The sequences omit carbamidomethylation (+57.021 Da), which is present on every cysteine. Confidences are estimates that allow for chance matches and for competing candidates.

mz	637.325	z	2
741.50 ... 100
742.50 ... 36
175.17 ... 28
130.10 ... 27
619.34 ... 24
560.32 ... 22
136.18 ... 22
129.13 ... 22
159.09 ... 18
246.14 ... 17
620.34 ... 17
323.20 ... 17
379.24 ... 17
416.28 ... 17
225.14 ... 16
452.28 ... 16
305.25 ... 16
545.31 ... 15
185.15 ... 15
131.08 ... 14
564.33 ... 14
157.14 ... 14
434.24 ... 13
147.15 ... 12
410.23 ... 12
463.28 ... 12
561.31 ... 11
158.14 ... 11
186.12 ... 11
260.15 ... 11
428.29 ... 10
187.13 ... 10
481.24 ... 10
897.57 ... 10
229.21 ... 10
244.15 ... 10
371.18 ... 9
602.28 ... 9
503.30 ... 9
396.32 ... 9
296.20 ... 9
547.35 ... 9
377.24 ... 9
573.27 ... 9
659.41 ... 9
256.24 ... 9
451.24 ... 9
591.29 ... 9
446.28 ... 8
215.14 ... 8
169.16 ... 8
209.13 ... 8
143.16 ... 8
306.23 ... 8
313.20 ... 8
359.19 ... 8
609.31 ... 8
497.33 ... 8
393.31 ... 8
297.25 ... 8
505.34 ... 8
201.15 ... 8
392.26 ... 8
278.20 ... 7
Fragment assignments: y7 (741.50), y7 isotope (742.50), y1 or b2 (175.17), y2 (246.14), y4 (416.28), y5 (545.31), b2-H2O or y1-H2O (157.14), b5 (434.24), a2 (147.15), y9 (897.57), y2-NH3 (229.21), b3-H2O (244.15), b4 (377.24), a6 (505.34)
Possible identities:
#1 SSSDGVPVEGLAR - 0.99
Molecular formula: C52H88N16O21
Matched intensity: 34%
Bond coverage: 6 of 12
Protein's organism: Trypanosoma brucei
Observed mass: 1272.635 Da

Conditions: The specimen is from Trypanosoma brucei. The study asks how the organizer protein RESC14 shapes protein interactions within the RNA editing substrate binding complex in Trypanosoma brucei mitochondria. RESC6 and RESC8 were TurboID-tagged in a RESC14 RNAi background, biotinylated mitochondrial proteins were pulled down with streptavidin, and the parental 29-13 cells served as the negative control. The sample: strain: procyclic form 29-13; material: mitochondrial extract; extract: streptavidin pulldown of biotinylated proteins; genotype: RESC6-TurboID, RESC14 RNAi. The proteins had been digested by trypsin. Fragmentation was carried out by HCD, with Orbitrap Fusion Lumos as the instrument. Low-resolution MS/MS; allow 0.5 m/z on fragment masses.